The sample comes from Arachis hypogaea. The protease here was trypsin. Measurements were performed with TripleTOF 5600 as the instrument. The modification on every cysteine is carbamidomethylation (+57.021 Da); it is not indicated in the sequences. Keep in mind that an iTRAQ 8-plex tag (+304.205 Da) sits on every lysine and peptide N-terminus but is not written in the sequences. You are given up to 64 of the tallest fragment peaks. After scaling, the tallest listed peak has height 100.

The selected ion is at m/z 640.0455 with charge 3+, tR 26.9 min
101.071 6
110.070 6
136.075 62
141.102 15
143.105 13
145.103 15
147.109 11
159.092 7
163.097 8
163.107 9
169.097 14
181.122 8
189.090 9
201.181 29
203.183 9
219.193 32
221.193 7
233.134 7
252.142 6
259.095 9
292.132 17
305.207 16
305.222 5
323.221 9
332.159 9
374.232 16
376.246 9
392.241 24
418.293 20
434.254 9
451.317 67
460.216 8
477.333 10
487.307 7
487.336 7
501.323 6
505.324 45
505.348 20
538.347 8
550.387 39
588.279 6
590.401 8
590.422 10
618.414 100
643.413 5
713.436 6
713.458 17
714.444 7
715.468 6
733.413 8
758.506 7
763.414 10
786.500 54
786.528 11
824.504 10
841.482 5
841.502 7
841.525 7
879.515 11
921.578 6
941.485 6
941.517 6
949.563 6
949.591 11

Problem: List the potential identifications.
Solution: SLLPAYQQYVK, probability 0.99

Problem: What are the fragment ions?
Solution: 101.071 [immonium Q] | 136.075 [immonium Y] | 141.102 [internal PA-CO] | 169.097 [internal PA] | 332.159 [internal PAY] | 392.241 [b1] | 451.317 [y1] | 460.216 [internal PAYQ] | 477.333 [a2] | 505.324 [b2] | 550.387 [y2] | 588.279 [internal PAYQQ] | 590.422 [a3] | 618.414 [b3] | 713.458 [y3] | 715.468 [b4] | 758.506 [a5] | 786.500 [b5] | 841.502 [y4] | 949.563 [b6]

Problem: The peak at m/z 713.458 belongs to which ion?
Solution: At m/z 713.458 the ion is y3, which denotes the last 3 residues (YVK), charge 1+.